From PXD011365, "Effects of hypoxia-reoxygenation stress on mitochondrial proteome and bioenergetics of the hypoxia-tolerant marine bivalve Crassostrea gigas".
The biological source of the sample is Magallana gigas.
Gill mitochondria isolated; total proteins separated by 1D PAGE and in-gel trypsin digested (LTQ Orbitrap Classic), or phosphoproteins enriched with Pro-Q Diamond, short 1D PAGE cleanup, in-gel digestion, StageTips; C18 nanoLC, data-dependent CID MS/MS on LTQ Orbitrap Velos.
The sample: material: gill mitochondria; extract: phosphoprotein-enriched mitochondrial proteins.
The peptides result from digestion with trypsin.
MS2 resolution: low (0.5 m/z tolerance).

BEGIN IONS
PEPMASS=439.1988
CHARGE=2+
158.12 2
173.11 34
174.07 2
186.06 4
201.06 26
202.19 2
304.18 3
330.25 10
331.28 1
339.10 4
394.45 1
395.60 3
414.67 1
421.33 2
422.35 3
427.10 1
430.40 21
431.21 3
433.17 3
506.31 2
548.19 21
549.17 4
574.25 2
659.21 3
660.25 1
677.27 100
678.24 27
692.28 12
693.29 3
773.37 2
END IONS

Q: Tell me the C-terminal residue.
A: Arginine (R)

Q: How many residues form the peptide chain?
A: The peptide is 7 residues long.

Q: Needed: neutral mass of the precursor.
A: The expression (m/z − 1.00728) × 2 evaluates to 876.383 Da.

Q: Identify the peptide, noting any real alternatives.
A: SLEDEER
Match probability: 99%

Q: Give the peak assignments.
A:
* 304.18 = y2
* 433.17 = y3
* 548.19 = y4
* 677.27 = y5
* 339.10 = y5^2
* 395.60 = y6^2
* 201.06 = b2
* 330.25 = b3
* 574.25 = b5
* 158.12 = y1-NH3
* 659.21 = y5-H2O
* 173.11 = a2
* 430.40 = precursor-H2O^2
* 549.17 = y4 iso1
* 678.24 = y5 iso1

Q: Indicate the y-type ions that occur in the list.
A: y2, y3, y4, y5 and y6.

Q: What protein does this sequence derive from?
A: EF-hand domain-containing protein (A0A8W8IG65), residues 262 to 268 (not unique: other genes encoding it, 4).

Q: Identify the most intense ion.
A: m/z 677.27 is due to y5, that is, the last 5 residues (EDEER), charge 1+.

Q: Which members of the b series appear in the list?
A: b2, b3 and b5.